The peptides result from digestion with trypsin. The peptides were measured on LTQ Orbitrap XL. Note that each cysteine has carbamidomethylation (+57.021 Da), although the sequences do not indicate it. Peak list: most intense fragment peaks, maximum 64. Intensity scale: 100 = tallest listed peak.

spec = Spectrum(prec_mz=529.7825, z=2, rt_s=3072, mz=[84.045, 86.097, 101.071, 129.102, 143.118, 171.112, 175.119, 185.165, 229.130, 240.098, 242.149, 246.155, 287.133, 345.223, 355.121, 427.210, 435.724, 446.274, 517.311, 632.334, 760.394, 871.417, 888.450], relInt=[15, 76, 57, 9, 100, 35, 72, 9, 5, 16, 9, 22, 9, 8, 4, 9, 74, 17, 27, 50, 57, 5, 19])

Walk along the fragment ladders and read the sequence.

The neutral mass of the precursor (m/z 529.7825, 2+) is 1057.550 Da.

Here is the y series, read from the C-terminus and starting from water plus a proton (19.018):
y1 175.119: +156.101 = R
y2 246.155: +71.036 = A
y3 345.223: +99.068 = V
y4 446.274: +101.051 = T
y5 517.311: +71.037 = A
y6 632.334: +115.023 = D
y7 760.394: +128.060 = Q
y8 888.450: +128.056 = Q
Delta (MH+ - last y): 170.11 = a gap consistent with A + V, or G + L/I

From these steps alone: {170.11}QQDATVAR.

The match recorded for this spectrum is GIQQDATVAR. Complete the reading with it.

GI accounts for the 170.11 gap (calc. 170.106).
Calculated mass 1057.552 Da; observed 1057.550 Da.

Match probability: 99%
Fragment ions: 84.045 is Q-NH3 immonium, 86.097 is L/I immonium, 101.071 is Q immonium, 143.118 is a2, 171.112 is b2, 175.119 is y1, 229.130 is y2-NH3, 242.149 is int IQ, 246.155 is y2, 345.223 is y3, 435.724 is y8-H2O++, 446.274 is y4, 517.311 is y5, 632.334 is y6, 760.394 is y7, 871.417 is y8-NH3, 888.450 is y8